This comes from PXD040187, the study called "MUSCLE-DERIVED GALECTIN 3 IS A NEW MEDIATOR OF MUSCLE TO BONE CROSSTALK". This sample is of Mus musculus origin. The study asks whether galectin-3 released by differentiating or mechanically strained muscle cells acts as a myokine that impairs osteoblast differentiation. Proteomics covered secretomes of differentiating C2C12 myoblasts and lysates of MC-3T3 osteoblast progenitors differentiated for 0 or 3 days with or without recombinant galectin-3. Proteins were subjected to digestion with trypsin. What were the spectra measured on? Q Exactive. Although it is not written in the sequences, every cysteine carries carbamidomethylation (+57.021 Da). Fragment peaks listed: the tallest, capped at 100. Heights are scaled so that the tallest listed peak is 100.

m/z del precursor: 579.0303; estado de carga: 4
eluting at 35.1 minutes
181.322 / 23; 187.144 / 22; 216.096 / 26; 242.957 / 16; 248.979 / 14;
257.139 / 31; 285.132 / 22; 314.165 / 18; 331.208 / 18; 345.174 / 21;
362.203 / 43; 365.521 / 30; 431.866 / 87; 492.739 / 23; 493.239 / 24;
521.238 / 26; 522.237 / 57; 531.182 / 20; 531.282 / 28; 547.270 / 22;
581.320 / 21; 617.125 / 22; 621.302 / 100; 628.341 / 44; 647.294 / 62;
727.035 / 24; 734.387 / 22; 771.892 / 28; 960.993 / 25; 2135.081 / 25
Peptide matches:
1. HFNPRFNAHGDANTIVCNTK | 90%
Modifications: only the fixed ones; Molecular formula: C99H149N33O30S; Monoisotopic mass: 2312.0869 Da; Explained intensity: 55%; Cleavages seen: 7 of 19; Source protein: Galectin-1 (Lgals1, P16045); Residues: 45-64; Species: Mus musculus; Precursor neutral mass: 2312.092 Da; Cleavage: one end was not made by the enzyme; Stretches of unproven order: H1-F2, N3-A8, H9-D11, A12-T14, N18-K20
Ion assignments: 621.302: y5, 431.866: b11³⁺, 647.294: b11²⁺, 522.237: y4, 362.203: y3, 257.139: a2, 216.096: int(NT), 493.239: b8²⁺ 13C, 492.739: b8²⁺, 285.132: b2, 734.387: y6, 345.174: y3-NH3